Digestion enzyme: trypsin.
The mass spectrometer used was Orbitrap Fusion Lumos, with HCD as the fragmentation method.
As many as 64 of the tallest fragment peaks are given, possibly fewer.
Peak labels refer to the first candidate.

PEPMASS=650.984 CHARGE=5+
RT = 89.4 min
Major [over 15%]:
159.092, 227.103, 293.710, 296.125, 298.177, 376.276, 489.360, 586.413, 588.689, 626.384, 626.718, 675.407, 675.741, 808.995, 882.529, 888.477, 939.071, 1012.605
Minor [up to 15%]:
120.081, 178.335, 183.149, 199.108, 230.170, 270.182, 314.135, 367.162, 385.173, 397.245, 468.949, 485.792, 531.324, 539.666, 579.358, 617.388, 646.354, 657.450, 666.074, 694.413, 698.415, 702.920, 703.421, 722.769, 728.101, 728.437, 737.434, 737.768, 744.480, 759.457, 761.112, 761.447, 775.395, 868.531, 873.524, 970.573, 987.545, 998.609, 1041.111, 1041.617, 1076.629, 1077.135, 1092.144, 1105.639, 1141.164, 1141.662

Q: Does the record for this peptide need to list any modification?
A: Modified: yes (a TMT 6/10/11-plex tag on the N-terminus, a TMT 6/10/11-plex tag on K3, a TMT 6/10/11-plex tag on K4 and a TMT 6/10/11-plex tag on K20).

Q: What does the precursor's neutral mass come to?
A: It comes to 3249.884 Da, via (m/z − 1.00728) × 5.

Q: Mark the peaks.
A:
376.276  y1 +K[TMT6plex]
489.360  y2 +L
586.413  y3 +P
293.710  y3 2+
657.450  y4 +A
744.480  y5 +S
873.524  y6 +E
970.573  y7 +P
485.792  y7 2+
1041.617  y8 +A
702.920  b6 2+
468.949  b6 3+
759.457  b7 2+ +L
808.995  b8 2+ +V
539.666  b8 3+
882.529  b9 2+ +F
588.689  b9 3+
939.071  b10 2+ +I
626.384  b10 3+
1012.605  b11 2+ +F
675.407  b11 3+
1105.639  b12 2+ +W
737.434  b12 3+
1141.164  b13 2+ +A
761.112  b13 3+
694.413  b6-NH3 2+
199.108  int PE-CO
227.103  int PE
296.125  int PES-H2O
314.135  int PES
385.173  int APES
120.081  imm(F)
159.092  imm(W)
230.170  intact tag
626.718  b10 3+ M+1
675.741  b11 3+ M+1
703.421  b6 2+ M+1
737.768  b12 3+ M+1
761.447  b13 3+ M+1
1141.662  b13 2+ M+1

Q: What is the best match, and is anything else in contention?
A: [TMT6plex]-ESK[TMT6plex]K[TMT6plex]EDLVFIFWAPESAPLK[TMT6plex]
Reliability: firm
Other candidates: n/a

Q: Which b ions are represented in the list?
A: b6, b7, b8, b9, b10, b11, b12 and b13.

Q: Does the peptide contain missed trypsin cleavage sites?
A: 2, located after K3 and K4.

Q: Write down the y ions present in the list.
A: y1, y2, y3, y4, y5, y6, y7 and y8.